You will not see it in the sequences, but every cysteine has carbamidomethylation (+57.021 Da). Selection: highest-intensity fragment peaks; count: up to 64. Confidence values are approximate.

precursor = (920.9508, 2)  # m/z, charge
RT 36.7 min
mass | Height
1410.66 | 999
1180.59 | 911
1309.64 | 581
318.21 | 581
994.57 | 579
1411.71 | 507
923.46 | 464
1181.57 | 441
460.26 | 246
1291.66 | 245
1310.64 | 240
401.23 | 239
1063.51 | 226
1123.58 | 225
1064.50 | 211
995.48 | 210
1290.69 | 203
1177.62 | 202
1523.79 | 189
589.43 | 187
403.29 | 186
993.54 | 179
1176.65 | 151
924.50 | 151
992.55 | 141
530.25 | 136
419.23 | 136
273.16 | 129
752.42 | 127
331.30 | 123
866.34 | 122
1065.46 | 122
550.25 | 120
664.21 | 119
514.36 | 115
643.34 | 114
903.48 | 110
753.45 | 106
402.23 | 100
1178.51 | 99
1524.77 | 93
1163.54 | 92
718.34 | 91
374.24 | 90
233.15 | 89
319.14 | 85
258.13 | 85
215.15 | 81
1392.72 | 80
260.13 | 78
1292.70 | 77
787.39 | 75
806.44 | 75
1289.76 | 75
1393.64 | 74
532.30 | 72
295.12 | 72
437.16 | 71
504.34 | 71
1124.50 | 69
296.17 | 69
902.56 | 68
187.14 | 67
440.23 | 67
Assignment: LGFLTEGEAGNYEEALK (99%)
PTMs: none
Formula: C82H125N19O29
Precursor mass error: -1.1 ppm
Share of listed intensity explained: 67%
Precursor neutral mass: 1839.887 Da
Residues the ladder does not order: L1-F3, L16-K17
Peak annotations:
mz,ion
260.13,y2
331.30,y3
460.26,y4
589.43,y5
752.42,y6
866.34,y7
923.46,y8
994.57,y9
1123.58,y10
1180.59,y11
1309.64,y12
1410.66,y13
1523.79,y14
318.21,b3
532.30,b5
718.34,b7
1163.54,y11-NH3
1291.66,y12-H2O
1392.72,y13-H2O
514.36,b5-H2O
643.34,b6-H2O
403.29,a4
504.34,a5
924.50,y8 isotope
995.48,y9 isotope
1124.50,y10 isotope
1181.57,y11 isotope
1310.64,y12 isotope
1411.71,y13 isotope
1524.77,y14 isotope

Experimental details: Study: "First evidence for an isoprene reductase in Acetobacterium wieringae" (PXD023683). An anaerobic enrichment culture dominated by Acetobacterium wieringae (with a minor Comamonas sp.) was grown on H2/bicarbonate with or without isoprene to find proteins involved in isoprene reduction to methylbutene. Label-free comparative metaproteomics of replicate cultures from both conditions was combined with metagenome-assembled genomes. Digestion was done with trypsin. Peptides were fragmented with HCD and the spectra were recorded on Orbitrap Fusion Lumos. Fragment m/z values are accurate only to about 0.5.